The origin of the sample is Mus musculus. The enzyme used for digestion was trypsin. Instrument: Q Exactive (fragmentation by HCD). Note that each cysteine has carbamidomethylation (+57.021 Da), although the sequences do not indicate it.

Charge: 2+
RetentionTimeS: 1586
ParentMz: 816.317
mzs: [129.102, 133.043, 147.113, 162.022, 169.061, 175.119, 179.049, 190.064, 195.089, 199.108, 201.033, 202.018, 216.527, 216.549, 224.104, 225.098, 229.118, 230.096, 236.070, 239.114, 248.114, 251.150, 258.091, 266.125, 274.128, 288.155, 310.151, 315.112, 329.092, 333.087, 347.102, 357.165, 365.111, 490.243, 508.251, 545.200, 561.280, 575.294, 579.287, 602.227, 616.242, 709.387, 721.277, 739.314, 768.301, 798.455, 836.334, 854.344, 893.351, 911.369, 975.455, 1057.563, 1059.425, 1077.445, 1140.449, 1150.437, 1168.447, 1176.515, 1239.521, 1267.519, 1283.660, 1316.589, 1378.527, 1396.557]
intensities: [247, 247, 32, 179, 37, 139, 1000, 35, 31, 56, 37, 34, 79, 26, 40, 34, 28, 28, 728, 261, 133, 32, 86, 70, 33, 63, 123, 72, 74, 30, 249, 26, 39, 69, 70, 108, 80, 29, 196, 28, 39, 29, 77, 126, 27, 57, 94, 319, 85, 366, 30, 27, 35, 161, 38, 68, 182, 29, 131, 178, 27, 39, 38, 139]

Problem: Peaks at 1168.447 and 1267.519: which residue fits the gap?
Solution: Between the peaks lies a gap of 99.072, matching valine (V), for which the residue mass is 99.068.

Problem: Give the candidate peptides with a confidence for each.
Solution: HTAPTACDGPCVEGC
Match confidence: very strong, 99%

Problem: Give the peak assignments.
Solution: y1 +C = 179.049, y2 +G = 236.070, y3 +E = 365.111, b2 +HT = 239.114, b3 +A = 310.151, b5 +PT = 508.251, b6 +A = 579.287, b7 +C = 739.314, b8 +D = 854.344, b9 +G = 911.369, b11 +PC = 1168.447, b12 +V = 1267.519, b13 +E = 1396.557, y3-H2O = 347.102, b5-H2O = 490.243, b6-H2O = 561.280, b8-H2O = 836.334, b9-H2O = 893.351, b11-H2O = 1150.437, a11 = 1140.449, a12 = 1239.521, int(PT) = 199.108, int(VE) = 229.118, int(PC-CO) = 230.096, int(PC) = 258.091, int(GPC) = 315.112, int(CDG) = 333.087, int(PTACD) = 545.200, int(PTACDG) = 602.227, immonium C(cam) = 133.043

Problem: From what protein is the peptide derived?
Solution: Mucin-2 (Fcgbpl1, E9PVG8), residues 1552 to 1566.